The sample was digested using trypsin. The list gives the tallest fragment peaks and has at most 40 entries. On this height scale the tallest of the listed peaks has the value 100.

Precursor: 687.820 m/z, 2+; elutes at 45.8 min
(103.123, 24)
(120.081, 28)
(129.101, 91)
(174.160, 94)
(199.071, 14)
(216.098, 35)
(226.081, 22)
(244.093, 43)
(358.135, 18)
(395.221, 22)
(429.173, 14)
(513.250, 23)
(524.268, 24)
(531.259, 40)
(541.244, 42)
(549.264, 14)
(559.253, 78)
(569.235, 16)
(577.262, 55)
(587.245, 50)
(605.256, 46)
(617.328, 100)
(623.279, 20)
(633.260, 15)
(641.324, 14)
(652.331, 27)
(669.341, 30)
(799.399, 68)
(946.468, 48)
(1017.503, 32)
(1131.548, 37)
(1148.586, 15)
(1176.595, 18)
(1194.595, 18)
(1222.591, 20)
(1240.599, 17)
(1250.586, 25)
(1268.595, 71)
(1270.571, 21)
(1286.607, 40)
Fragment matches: 524.268 is y4; 652.331 is y5 +Q; 799.399 is y6 +F; 946.468 is y7 +F; 1017.503 is y8 +A; 1131.548 is y9 +N; 244.093 is b2 +NE; 358.135 is b3 +N; 429.173 is b4 +A; 129.101 is y1-H2O; 226.081 is b2-H2O; 216.098 is a2; 120.081 is immonium F
Potential peptides:
  NENAFFQEFTK | 0.99
Modifications: none; Elemental formula: C63H87N15O20; Monoisotopic mass: 1373.6252 Da; Backbone bonds with an ion: 6 of 10; Measured neutral mass: 1373.625 Da; Stretches of unproven order: N1-E2, E8-K11